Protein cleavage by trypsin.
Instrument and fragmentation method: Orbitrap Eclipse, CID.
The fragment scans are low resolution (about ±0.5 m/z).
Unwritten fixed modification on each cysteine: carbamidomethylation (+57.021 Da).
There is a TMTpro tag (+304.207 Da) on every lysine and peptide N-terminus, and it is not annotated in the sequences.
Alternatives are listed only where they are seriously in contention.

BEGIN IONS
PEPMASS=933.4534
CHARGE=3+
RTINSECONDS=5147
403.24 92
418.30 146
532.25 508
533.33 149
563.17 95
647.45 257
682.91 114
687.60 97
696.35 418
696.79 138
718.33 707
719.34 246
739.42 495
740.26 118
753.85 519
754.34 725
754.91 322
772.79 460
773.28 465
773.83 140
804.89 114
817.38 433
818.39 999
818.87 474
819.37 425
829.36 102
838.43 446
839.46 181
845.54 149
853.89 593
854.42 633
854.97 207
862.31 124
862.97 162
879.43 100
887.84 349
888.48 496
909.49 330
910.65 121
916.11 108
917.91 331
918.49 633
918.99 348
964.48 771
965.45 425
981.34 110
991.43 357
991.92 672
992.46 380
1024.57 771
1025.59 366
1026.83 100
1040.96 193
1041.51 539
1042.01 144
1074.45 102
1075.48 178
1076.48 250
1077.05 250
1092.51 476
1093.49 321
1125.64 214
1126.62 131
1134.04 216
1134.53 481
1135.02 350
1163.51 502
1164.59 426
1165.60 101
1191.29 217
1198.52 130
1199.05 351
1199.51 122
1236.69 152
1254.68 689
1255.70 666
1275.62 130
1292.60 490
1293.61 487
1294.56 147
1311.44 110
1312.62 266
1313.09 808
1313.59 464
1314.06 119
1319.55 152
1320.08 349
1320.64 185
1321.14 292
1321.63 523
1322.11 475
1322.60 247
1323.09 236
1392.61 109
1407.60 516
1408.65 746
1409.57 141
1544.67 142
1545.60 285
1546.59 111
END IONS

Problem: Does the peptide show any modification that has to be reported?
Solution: No.

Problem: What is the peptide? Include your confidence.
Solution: ITGYVADTEHDEAQFVADEIDR, near certain

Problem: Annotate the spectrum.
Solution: 403.24 = y3, 532.25 = y4, 718.33 = y6, 817.38 = y7, 964.48 = y8, 1092.51 = y9, 1163.51 = y10, 1292.60 = y11, 1407.60 = y12, 1544.67 = y13, 773.28 = y13^2+, 887.84 = y15^2+, 1191.29 = y21^2+, 418.30 = b1, 739.42 = b4, 838.43 = b5, 909.49 = b6, 1024.57 = b7, 1125.64 = b8, 1254.68 = b9, 696.35 = b10^2+, 754.34 = b11^2+, 818.39 = b12^2+, 853.89 = b13^2+, 917.91 = b14^2+, 991.92 = b15^2+, 1041.51 = b16^2+, 1076.48 = b17^2+, 1134.53 = b18^2+, 1199.05 = b19^2+, 1313.09 = b21^2+, 1075.48 = y9-17, 1275.62 = y11-17, 1236.69 = b9-18, 533.33 = y4 13C, 719.34 = y6 13C, 740.26 = b4 13C, 839.46 = b5 13C, 910.65 = b6 13C, 965.45 = y8 13C, 1025.59 = b7 13C, 1093.49 = y9 13C, 1126.62 = b8 13C, 1164.59 = y10 13C, 1255.70 = b9 13C, 1293.61 = y11 13C